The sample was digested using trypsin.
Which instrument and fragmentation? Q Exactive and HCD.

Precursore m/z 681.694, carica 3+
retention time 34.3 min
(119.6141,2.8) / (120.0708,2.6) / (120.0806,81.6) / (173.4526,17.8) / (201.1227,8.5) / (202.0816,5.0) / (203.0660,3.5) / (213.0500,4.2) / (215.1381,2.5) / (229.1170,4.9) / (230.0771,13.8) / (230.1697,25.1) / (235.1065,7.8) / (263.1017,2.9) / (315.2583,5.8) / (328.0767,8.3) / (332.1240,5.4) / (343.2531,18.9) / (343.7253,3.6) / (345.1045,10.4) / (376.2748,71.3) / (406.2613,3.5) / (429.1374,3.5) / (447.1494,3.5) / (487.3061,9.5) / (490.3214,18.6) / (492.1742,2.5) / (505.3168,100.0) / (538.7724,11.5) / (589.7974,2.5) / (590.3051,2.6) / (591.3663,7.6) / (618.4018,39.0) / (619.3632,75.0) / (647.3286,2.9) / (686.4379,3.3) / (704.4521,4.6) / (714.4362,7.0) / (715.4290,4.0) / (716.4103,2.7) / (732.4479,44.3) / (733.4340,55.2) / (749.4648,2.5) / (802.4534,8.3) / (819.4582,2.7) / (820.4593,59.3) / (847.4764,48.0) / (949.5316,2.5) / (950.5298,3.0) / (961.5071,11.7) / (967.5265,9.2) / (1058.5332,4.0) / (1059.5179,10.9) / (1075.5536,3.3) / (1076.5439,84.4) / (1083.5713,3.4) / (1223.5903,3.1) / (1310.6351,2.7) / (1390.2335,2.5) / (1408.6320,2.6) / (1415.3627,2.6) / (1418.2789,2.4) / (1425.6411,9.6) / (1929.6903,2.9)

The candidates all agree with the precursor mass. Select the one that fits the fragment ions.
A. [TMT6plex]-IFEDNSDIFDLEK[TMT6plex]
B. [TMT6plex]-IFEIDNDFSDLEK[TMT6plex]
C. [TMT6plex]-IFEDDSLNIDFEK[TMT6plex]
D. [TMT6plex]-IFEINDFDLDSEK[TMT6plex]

Answer: B
Matched b and y fragment ions: 8 for A, 13 for B, 5 for C and 9 for D.

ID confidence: 99%
What each peak is: 376.27 -> y1, 505.32 -> y2, 618.40 -> y3, 733.43 -> y4, 820.46 -> y5, 967.53 -> y6, 343.25 -> b1, 490.32 -> b2, 619.36 -> b3, 732.45 -> b4, 847.48 -> b5, 1076.54 -> b7, 1310.64 -> b9, 487.31 -> y2-18, 802.45 -> y5-18, 589.80 -> y8-18^2, 714.44 -> b4-18, 1058.53 -> b7-18, 1059.52 -> b7-17, 1408.63 -> b10-17, 315.26 -> a1, 591.37 -> a3, 704.45 -> a4, 201.12 -> int ID-28, 202.08 -> int DN-28, 203.07 -> int SD, 229.12 -> int ID, 230.08 -> int DN, 235.11 -> int FS, 263.10 -> int DF, 345.10 -> int DND, 492.17 -> int DNDF, 120.08 -> F immonium, 230.17 -> cleaved tag